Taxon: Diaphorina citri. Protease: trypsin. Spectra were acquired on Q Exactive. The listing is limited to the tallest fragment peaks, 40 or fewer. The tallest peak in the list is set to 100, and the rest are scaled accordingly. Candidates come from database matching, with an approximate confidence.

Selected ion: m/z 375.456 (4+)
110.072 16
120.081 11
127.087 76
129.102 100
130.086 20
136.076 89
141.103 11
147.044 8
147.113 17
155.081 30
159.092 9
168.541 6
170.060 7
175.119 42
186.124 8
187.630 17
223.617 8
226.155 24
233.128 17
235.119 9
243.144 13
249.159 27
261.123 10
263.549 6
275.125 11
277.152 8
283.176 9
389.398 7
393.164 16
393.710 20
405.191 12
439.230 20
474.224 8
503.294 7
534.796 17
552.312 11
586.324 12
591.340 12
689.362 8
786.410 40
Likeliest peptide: GPYLGPKPADEAKR
Match confidence: confident, 99%
Modified residues: none; Molecular formula: C67H107N19O20; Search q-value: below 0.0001; Source protein: Transgelin (LOC103518515, A0A1S3DH29); Residues: 130-143; Neutral mass: 1497.795 Da
Ion assignments:
110.072 16 ?
120.081 11 ?
127.087 76 a2
129.102 100 ?
130.086 20 ?
136.076 89 imm Y
141.103 11 ?
147.044 8 ?
147.113 17 ?
155.081 30 b2
159.092 9 ?
168.541 6 ?
170.060 7 ?
175.119 42 y1
186.124 8 ?
187.630 17 y3++
223.617 8 ?
226.155 24 internal PK
233.128 17 internal PY-CO
235.119 9 ?
243.144 13 y4-H2O++
249.159 27 ?
261.123 10 internal PY
263.549 6 ?
275.125 11 ?
277.152 8 ?
283.176 9 internal GPK
389.398 7 ?
393.164 16 ?
393.710 20 y7++
405.191 12 ?
439.230 20 ?
474.224 8 ?
503.294 7 y4
534.796 17 y10++
552.312 11 ?
586.324 12 ?
591.340 12 y11++
689.362 8 y6
786.410 40 y7